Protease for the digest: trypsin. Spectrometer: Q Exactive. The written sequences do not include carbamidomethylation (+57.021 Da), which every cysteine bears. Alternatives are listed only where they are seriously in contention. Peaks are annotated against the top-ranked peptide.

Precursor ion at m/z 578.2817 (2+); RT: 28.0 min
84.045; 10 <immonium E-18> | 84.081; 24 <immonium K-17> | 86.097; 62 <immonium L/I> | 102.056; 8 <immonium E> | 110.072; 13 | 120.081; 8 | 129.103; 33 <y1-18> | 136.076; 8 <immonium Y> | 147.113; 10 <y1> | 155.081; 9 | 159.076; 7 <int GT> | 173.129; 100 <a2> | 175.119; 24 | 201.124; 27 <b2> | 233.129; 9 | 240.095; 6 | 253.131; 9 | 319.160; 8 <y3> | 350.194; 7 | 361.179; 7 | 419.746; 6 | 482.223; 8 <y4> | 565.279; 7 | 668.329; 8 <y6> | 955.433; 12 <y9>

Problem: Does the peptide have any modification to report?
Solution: None.

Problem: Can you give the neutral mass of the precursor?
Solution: 1154.549 Da, i.e. (m/z − 1.00728) × 2.

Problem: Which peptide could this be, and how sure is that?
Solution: SLGTEVSYGDK (0.99)